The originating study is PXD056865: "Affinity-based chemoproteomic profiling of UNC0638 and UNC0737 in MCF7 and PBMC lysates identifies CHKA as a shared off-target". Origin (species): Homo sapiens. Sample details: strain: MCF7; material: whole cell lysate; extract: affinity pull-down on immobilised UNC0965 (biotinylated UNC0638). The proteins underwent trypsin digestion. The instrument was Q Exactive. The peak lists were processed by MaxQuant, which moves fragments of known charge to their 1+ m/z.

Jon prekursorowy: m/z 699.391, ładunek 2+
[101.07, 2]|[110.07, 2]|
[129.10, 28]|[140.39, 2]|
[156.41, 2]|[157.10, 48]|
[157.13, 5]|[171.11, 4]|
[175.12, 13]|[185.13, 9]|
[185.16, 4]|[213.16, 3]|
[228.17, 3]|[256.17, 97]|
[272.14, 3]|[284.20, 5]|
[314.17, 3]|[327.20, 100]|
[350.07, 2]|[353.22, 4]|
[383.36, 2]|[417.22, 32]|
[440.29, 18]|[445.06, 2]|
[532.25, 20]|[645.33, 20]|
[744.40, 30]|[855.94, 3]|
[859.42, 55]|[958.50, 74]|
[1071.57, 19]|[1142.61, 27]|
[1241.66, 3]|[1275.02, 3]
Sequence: (+43.01)-LVAIVDVIDQNR (prob. 0.90)
PTMs: carbamylation on the N-terminus
Formula: C60H104N18O20
Calculated monoisotopic mass: 1396.7674 Da
Matched intensity: 96%
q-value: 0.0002
Source protein: Large ribosomal subunit protein eL14 (RPL14, P50914)
Order not shown by the fragments: Q10-N11
Identified fragments:
[101.07, 2] "immonium Q"|[110.07, 2] "?"|
[129.10, 28] "a1"|[140.39, 2] "?"|
[156.41, 2] "?"|[157.10, 48] "b1"|
[157.13, 5] "internal AI-CO"|[171.11, 4] "internal VA"|
[175.12, 13] "y1"|[185.13, 9] "internal AI"|
[185.16, 4] "internal IV-CO"|[213.16, 3] "internal IV"|
[228.17, 3] "a2"|[256.17, 97] "b2"|
[272.14, 3] "y2-NH3"|[284.20, 5] "internal VAI"|
[314.17, 3] "internal VDV"|[327.20, 100] "b3"|
[350.07, 2] "?"|[353.22, 4] "?"|
[383.36, 2] "?"|[417.22, 32] "y3"|
[440.29, 18] "b4"|[445.06, 2] "?"|
[532.25, 20] "y4"|[645.33, 20] "y5"|
[744.40, 30] "y6"|[855.94, 3] "?"|
[859.42, 55] "y7"|[958.50, 74] "y8"|
[1071.57, 19] "y9"|[1142.61, 27] "y10"|
[1241.66, 3] "?"|[1275.02, 3] "?"